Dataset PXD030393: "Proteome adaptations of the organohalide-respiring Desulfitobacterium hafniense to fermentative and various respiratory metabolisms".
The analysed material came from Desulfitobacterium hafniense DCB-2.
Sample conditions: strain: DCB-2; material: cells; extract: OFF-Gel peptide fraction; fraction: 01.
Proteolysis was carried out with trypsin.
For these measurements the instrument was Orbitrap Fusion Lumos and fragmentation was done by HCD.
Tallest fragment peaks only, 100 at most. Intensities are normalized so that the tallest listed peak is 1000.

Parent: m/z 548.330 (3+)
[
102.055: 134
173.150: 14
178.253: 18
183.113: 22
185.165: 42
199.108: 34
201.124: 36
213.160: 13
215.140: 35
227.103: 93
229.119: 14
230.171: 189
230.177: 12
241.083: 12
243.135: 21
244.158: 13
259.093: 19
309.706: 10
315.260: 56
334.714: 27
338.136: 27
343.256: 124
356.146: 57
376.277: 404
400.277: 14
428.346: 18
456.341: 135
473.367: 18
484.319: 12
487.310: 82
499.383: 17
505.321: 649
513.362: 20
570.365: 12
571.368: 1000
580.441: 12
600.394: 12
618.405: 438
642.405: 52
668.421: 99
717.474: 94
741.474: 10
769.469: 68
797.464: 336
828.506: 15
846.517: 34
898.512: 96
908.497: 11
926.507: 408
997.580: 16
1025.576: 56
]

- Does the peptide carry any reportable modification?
  Yes (a TMT 6/10/11-plex tag on the N-terminus and a TMT 6/10/11-plex tag on K10).

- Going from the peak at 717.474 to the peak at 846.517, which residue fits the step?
  Difference 129.043, in line with glutamate (E) (residue mass 129.043).

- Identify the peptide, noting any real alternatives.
  (tmt)-LLDPEEVLEK(tmt), 0.99

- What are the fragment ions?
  {"y1 +K(tmt)": 376.277, "y2 +E": 505.321, "y3 +L": 618.405, "y3++": 309.706, "y4 +V": 717.474, "y5 +E": 846.517, "b1 +(tmt)-L": 343.256, "b2 +L": 456.341, "b3 +D": 571.368, "b4 +P": 668.421, "b5 +E": 797.464, "b6 +E": 926.507, "b7 +V": 1025.576, "y2-H2O": 487.310, "y2-H2O++": 244.158, "y3-H2O": 600.394, "y5-H2O": 828.506, "b6-H2O": 908.497, "a1": 315.260, "a2": 428.346, "a5": 769.469, "a6": 898.512, "a7": 997.580, "internal-VL-CO": 185.165, "internal-PE-CO": 199.108, "internal-LD-CO": 201.124, "internal-VL": 213.160, "internal-LE-CO": 215.140, "internal-PE": 227.103, "internal-LD": 229.119, "internal-EE-H2O": 241.083, "internal-LE": 243.135, "internal-EE": 259.093, "internal-PEE-H2O": 338.136, "internal-PEE": 356.146, "E immonium": 102.055, "tag ion": 230.171}